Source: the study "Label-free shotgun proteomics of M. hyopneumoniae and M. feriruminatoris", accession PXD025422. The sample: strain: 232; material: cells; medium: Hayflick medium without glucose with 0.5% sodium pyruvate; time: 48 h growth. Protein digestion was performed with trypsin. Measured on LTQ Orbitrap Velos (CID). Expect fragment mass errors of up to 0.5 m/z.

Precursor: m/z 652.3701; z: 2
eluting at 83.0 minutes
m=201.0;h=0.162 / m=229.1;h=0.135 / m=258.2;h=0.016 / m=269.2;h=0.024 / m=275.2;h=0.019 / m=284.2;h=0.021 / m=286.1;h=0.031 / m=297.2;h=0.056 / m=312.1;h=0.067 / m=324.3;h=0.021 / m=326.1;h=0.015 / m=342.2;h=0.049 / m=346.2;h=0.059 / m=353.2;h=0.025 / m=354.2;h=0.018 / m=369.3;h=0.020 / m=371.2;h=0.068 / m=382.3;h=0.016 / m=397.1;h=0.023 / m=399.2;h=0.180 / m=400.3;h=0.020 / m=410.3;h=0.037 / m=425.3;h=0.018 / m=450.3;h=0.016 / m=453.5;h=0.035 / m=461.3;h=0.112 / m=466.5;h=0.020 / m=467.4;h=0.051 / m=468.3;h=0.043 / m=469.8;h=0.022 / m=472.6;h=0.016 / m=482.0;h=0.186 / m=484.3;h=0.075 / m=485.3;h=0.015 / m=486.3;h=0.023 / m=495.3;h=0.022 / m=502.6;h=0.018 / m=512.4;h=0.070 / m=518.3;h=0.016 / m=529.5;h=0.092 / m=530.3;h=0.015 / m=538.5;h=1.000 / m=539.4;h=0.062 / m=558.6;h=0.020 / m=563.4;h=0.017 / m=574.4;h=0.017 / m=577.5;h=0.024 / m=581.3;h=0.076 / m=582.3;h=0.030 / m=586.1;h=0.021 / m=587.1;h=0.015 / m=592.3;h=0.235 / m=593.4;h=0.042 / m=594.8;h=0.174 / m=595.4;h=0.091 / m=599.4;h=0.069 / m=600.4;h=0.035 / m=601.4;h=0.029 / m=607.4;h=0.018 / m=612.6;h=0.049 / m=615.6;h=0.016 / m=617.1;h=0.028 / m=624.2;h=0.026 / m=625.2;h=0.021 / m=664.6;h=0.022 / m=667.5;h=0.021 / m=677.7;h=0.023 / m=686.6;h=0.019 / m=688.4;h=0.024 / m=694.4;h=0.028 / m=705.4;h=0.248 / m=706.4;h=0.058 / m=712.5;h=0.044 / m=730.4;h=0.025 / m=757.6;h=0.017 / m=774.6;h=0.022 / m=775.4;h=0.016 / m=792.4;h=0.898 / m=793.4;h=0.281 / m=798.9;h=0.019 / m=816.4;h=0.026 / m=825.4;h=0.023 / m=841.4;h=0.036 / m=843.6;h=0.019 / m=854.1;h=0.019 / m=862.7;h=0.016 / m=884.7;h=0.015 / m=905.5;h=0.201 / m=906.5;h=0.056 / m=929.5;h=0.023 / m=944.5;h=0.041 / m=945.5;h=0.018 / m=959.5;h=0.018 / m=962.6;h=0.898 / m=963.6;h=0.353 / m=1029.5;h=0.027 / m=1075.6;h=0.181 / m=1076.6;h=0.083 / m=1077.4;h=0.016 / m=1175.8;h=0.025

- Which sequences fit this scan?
  DLLGLSLMDAKK
Match confidence: 0.99
Other possibilities: none close

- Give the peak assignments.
  201.0: a2
229.1: b2
275.2: y2
324.3: b3-H2O
342.2: b3
346.2: y3
353.2: y6^2
371.2: a4
399.2: b4
400.3: b4 M+1
461.3: y4
482.0: y9^2
484.3: a5
512.4: b5
529.5: y10-H2O^2
538.5: y10^2
581.3: b6-H2O
582.3: b6-H2O M+1
592.3: y5
593.4: y5 M+1
594.8: y11^2
599.4: b6
600.4: b6 M+1
688.4: y6-NH3
694.4: b7-H2O
705.4: y6
706.4: y6 M+1
712.5: b7
792.4: y7
793.4: y7 M+1
825.4: b8-H2O
905.5: y8
906.5: y8 M+1
944.5: y9-H2O
962.6: y9
963.6: y9 M+1
1029.5: b10
1075.6: y10
1076.6: y10 M+1

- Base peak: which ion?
  The ion at m/z 538.5 is y10^2, corresponding to the last 10 residues (LGLSLMDAKK), charge 2+.